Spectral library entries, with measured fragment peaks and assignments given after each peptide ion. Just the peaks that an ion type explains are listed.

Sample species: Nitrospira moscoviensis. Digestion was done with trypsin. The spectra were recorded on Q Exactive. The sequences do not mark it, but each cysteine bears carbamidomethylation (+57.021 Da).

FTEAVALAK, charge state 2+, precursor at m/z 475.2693
72.08;16 [Imm-V]
74.06;19 [Imm-T]
84.04;16 [Imm-E-H2O]
84.08;33 [Imm-K-NH3]
86.10;49 [Imm-L/I]
102.05;6 [Imm-E]
120.08;100 [Imm-F]
129.10;39 [y1-H2O]
130.09;12 [y1-NH3]
147.11;21 [y1]
218.15;12 [y2]
221.13;24 [a2]
231.11;9 [b2-H2O]
242.15;6 [internal AVA]
249.12;5 [b2]
331.23;5 [y3]
402.27;9 [y4]
572.37;7 [y6]
701.41;9 [y7]
Assignment confidence: almost certain

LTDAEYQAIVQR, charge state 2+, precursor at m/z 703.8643
136.08;31 [Imm-Y]
159.08;15 [internal DA-CO]
175.12;63 [y1]
187.07;39 [internal DA]
187.14;57 [a2]
197.13;24 [b2-H2O]
201.09;14 [internal AE]
215.14;40 [b2]
217.08;20 [internal TD]
286.15;13 [y2-NH3]
288.12;25 [internal TDA]
303.18;27 [y2]
312.15;35 [b3-H2O]
316.11;22 [internal DAE]
330.16;27 [b3]
402.24;40 [y3]
417.16;15 [internal TDAE]
515.33;34 [y4]
586.36;60 [y5]
714.42;61 [y6]
877.48;100 [y7]
1006.53;44 [y8]
1077.56;34 [y9]
1192.59;56 [y10]
Assignment confidence: almost certain

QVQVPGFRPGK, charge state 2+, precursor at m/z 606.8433
84.04;8 [Imm-Q-NH3]
84.08;3 [Imm-K-NH3]
101.07;28 [a1]
129.10;6 [y1-H2O]
200.14;38 [a2]
210.12;16 [b2-H2O]
211.11;14 [b2-NH3]
228.13;25 [b2]
301.18;4 [y3]
338.18;23 [b3-H2O]
339.16;45 [b3-NH3]
356.19;23 [b3]
379.72;11 [y7²⁺]
437.25;7 [b4-H2O]
458.25;9 [internal PGFR]
597.84;8 [precursor-H2O²⁺]
661.37;5 [y6]
758.43;100 [y7]
857.49;13 [y8]
968.53;5 [y9-NH3]
985.55;18 [y9]
Assignment confidence: almost certain

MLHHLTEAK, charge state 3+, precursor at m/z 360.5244
84.08;69 [Imm-K-NH3]
86.10;58 [Imm-L/I]
102.05;9 [Imm-E]
104.05;86 [Imm-M]
110.07;100 [Imm-H]
129.10;60 [y1-H2O]
130.09;29 [y1-NH3]
147.11;31 [y1]
200.14;8 [y2-H2O]
217.14;30 [a2]
218.15;50 [y2]
329.18;7 [y3-H2O]
349.69;10 [y6²⁺]
382.19;7 [b3]
388.21;8 [internal LHH]
418.22;15 [y7²⁺]
448.24;19 [y4]
481.24;7 [internal HLTE]
561.32;10 [y5]
698.38;20 [y6]
Assignment confidence: almost certain

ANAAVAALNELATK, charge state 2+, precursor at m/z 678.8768
129.10;25 [y1-H2O]
147.11;17 [y1]
158.09;11 [a2]
169.06;12 [b2-NH3]
186.09;79 [b2]
240.09;9 [b3-NH3]
242.15;13 [internal AAV]
248.16;15 [y2]
257.12;100 [b3]
300.16;13 [a4]
311.13;25 [b4-NH3]
319.20;26 [y3]
328.16;36 [b4]
410.20;10 [b5-NH3]
432.28;15 [y4]
551.29;33 [b7-H2O]
675.36;11 [y6]
788.44;17 [y7]
859.47;17 [y8]
930.51;38 [y9]
1029.58;15 [y10]
Assignment confidence: almost certain